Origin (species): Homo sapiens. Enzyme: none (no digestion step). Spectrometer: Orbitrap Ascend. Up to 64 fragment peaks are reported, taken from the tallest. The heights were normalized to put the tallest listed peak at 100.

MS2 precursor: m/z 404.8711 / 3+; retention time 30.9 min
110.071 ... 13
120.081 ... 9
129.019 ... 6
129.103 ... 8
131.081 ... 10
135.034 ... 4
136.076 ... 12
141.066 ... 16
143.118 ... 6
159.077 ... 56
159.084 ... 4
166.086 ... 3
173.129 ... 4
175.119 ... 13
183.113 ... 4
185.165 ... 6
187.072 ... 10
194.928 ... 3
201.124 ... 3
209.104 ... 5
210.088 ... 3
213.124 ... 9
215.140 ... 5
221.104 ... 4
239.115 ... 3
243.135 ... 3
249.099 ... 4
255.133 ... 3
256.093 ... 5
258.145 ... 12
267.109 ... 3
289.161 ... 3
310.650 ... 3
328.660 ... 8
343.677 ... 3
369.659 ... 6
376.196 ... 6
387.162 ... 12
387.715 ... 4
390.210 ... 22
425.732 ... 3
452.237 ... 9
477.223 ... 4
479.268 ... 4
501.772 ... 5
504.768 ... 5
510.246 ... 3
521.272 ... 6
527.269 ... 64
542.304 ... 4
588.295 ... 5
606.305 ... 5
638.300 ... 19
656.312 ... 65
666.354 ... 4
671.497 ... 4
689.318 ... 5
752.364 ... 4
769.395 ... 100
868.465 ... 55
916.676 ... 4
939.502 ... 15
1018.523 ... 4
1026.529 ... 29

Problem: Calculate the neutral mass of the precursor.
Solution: The neutral mass is 1211.591 Da, from (m/z − 1.00728) × 3.

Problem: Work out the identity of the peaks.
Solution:
y1 +R 175.119
y2 +N 289.161
y3 +T 390.210
y4 +H 527.269
y5 +E 656.312
y5^2 328.660
y6 +I 769.395
y7 +V 868.465
y8 +A 939.502
y9 +S 1026.529
b2 +DA 187.072
y4-17 510.246
y4-18^2 255.133
y5-18 638.300
y6-17 752.364
y6-18^2 376.196
y7-18^2 425.732
y9-18^2 504.768
b3-18 256.093
a2 159.077
int(IE-28) 215.140
int(HT-18) 221.104
int(HT) 239.115
int(IE) 243.135
int(EH-18) 249.099
int(SAV) 258.145
int(EH) 267.109
imm H 110.071

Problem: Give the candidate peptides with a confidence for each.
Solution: DASAVIEHTNR (99%)

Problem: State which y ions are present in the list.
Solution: y1, y2, y3, y4, y5, y6, y7, y8 and y9.